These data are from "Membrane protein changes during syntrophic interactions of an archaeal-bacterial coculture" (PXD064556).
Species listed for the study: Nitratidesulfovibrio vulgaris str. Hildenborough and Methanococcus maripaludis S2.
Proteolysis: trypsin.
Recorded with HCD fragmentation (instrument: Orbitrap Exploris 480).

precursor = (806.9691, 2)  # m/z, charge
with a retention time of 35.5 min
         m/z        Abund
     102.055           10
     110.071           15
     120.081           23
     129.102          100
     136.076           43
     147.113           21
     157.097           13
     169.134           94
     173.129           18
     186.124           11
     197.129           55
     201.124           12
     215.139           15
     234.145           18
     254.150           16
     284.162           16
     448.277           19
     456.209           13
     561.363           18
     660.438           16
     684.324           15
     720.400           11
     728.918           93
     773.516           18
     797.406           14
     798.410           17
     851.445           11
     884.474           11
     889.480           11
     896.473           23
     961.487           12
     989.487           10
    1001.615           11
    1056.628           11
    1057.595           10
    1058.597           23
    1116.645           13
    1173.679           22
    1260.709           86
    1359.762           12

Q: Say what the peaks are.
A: y1+ +K (147.113), y2+ +S (234.145), y4+ +TI (448.277), y5+ +L (561.363), y6+ +V (660.438), y7+ +I (773.516), y9+ +EV (1001.615), y10+ +D (1116.645), y11+ +G (1173.679), y12+ +S (1260.709), y13+ +V (1359.762), y14++ +P (728.918), b2+ +GV (157.097), b3+ +P (254.150), y14-NH3++ (720.400), a2+ (129.102), int(VP-CO) (169.134), int(IS-CO) (173.129), int(VP) (197.129), int(IS) (201.124), int(LT) (215.139), int(PVS) (284.162), int(PVSGD) (456.209), Imm-E (102.055)

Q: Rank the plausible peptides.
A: GVPVSGDEVIVLTISK, 99%